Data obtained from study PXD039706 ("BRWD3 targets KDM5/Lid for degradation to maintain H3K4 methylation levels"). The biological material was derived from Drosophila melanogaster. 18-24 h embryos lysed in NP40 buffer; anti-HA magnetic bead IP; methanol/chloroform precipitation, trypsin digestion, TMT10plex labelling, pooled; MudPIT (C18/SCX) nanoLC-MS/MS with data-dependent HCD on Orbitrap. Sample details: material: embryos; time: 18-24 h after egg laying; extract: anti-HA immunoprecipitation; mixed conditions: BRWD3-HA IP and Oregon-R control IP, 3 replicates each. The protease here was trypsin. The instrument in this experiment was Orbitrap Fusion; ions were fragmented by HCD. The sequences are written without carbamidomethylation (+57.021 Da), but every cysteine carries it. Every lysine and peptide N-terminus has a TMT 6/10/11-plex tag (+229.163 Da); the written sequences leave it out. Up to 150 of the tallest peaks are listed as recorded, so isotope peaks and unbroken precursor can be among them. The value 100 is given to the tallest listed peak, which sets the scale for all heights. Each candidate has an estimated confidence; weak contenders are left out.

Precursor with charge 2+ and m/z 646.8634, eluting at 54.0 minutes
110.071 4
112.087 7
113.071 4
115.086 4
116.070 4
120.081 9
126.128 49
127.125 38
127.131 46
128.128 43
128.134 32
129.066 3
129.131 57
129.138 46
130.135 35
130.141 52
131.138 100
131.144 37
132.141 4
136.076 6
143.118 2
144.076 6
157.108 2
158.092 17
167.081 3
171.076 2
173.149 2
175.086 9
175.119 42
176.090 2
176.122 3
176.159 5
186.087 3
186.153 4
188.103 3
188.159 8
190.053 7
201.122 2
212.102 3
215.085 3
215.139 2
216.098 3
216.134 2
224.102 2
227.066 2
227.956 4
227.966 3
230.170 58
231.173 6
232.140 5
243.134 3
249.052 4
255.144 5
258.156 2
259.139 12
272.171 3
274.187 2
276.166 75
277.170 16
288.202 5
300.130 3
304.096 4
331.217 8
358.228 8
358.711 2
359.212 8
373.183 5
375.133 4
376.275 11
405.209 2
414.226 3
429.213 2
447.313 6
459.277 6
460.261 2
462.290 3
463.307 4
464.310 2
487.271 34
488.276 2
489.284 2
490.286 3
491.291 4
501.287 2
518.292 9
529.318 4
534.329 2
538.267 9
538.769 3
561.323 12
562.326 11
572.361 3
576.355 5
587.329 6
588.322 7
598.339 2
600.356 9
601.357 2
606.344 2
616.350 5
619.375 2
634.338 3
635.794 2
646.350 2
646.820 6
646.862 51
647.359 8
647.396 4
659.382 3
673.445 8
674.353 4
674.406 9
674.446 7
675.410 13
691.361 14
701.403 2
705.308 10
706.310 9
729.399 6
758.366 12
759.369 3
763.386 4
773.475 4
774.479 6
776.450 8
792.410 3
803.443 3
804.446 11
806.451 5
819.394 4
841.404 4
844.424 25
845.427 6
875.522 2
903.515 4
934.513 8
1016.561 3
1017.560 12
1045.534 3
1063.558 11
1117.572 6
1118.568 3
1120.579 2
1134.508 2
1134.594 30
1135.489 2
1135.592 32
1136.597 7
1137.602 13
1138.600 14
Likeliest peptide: EQFGLVNTR
Confidence in the match: 99%
PTMs: only the fixed ones | Monoisotopic mass: 1291.7087 Da | Mass error: +2.7 ppm | Share of listed intensity explained: 63% | Cleavages seen: 8 of 8 | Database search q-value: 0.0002 | Neutral mass: 1291.712 Da
Peak labels:
112.09,R-NH3 immonium
120.08,F immonium
126.13,reporter ion
127.13,reporter ion
127.13,reporter ion
128.13,reporter ion
128.13,reporter ion
129.13,reporter ion
129.14,reporter ion
130.14,reporter ion
130.14,reporter ion
131.14,reporter ion
131.14,reporter ion
132.14,reporter ion M+1
157.11,y1-H2O+
158.09,y1-NH3+
175.12,y1+
176.12,y1+ M+1
230.17,whole tag
231.17,whole tag M+1
258.16,y2-H2O+
259.14,y2-NH3+
276.17,y2+
277.17,y2+ M+1
331.22,a1+
359.21,b1+
373.18,y3-NH3+
459.28,a2+
487.27,b2+
488.28,b2+ M+1
606.34,a3+
634.34,b3+
646.86,precursor++
647.36,precursor++ M+1
659.38,y6+
691.36,b4+
776.45,a5+
804.45,b5+
806.45,y7+
875.52,a6+
903.52,b6+
934.51,y8+
1017.56,b7+